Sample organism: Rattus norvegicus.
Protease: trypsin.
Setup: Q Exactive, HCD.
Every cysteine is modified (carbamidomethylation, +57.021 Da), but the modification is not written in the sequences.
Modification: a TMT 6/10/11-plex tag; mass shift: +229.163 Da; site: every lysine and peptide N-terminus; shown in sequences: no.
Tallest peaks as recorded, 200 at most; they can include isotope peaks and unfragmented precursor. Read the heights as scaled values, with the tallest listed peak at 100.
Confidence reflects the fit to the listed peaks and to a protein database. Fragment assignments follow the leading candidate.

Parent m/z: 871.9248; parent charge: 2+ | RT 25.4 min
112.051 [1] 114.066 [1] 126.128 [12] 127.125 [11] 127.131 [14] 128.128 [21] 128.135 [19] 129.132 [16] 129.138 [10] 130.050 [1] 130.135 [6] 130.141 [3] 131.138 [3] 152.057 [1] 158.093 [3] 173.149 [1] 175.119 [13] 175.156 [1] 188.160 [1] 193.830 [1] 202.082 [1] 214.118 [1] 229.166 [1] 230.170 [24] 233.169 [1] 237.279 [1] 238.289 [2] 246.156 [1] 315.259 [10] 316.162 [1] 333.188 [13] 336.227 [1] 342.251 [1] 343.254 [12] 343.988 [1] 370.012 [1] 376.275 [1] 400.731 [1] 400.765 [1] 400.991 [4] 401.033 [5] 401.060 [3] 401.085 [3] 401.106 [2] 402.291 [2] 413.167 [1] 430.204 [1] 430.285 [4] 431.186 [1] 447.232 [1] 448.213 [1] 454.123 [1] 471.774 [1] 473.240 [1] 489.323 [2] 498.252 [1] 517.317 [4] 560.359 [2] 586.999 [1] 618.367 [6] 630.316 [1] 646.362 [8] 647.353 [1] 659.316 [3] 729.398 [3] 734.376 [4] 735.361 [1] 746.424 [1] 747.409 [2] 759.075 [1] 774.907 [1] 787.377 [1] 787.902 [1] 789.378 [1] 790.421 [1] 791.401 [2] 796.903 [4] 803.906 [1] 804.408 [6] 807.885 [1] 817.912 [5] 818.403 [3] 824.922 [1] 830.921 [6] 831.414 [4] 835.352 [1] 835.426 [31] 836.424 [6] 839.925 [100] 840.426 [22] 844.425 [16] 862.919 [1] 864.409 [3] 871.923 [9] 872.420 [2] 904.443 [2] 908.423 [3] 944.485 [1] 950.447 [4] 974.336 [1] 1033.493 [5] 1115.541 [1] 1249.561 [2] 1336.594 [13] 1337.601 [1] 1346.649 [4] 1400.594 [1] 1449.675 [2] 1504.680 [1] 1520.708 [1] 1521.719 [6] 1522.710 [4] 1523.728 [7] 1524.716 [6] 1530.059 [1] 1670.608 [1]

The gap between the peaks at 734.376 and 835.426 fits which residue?
Subtraction gives 101.050, which matches the residue mass of threonine (T) (101.048).

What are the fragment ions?
175.12 is y1, 246.16 is y2, 333.19 is y3, 447.23 is y4, 647.35 is y6, 734.38 is y7, 835.43 is y8, 950.45 is y9, 1400.59 is y13, 343.25 is b1, 430.29 is b2, 517.32 is b3, 646.36 is b4, 908.42 is b6, 158.09 is y1-NH3, 316.16 is y3-NH3, 430.20 is y4-NH3, 630.32 is y6-NH3, 818.40 is y8-NH3, 1033.49 is y10-CH4SO, 1249.56 is y12-CH4SO, 1336.59 is y13-CH4SO, 729.40 is b5-CH4SO, 844.43 is b6-CH4SO, 315.26 is a1, 402.29 is a2, 489.32 is a3, 618.37 is a4, 839.93 is p-CH4SO++, 862.92 is p-H2O++, 871.92 is p++, 230.17 is cleaved tag, 126.13 is reporter, 127.13 is reporter, 127.13 is reporter, 128.13 is reporter, 128.14 is reporter, 129.13 is reporter, 129.14 is reporter, 130.14 is reporter, 130.14 is reporter, 131.14 is reporter, 836.42 is y8 iso1, 840.43 is p-CH4SO++ iso1, 872.42 is p++ iso1, 1337.60 is y13-CH4SO iso1

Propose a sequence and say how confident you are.
LSSEM[Oxidation]N[Deamidated]TSTVNSAR
Confidence: 0.99
Next best: none

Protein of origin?
Lamin-B1 (Lmnb1, P70615), residues 277 to 290; the same sequence is also encoded elsewhere (other genes: 1).